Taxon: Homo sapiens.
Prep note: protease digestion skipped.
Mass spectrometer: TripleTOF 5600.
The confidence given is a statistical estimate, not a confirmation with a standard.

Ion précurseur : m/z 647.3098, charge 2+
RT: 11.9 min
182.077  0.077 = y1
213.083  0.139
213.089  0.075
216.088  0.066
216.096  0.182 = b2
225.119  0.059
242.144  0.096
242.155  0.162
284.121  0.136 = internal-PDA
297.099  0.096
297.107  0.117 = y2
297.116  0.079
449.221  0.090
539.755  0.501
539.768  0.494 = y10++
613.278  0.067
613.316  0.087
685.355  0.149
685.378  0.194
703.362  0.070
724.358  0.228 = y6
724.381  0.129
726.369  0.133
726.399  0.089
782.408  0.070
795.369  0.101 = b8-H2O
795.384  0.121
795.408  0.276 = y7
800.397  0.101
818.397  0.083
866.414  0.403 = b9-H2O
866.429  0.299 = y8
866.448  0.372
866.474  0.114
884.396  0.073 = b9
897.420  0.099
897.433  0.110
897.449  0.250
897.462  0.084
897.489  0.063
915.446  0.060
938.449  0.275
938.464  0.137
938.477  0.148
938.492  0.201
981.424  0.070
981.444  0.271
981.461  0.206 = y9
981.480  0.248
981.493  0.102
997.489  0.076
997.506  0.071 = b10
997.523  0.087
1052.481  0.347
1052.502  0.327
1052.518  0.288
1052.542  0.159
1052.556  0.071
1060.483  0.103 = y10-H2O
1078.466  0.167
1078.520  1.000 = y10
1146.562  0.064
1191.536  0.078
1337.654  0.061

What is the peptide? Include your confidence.
TNPDAASRAIDY (prob. 98%)

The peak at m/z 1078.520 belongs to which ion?
Peak m/z 1078.520 -> y10: the last 10 residues (PDAASRAIDY), charge 1+.

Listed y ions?
y1, y2, y6, y7, y8, y9 and y10.

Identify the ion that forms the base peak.
m/z 1078.520 is identified as y10, representing the last 10 residues (PDAASRAIDY), charge 1+.

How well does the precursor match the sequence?
With a calculated m/z of 647.3071, the error comes to +4.1 ppm.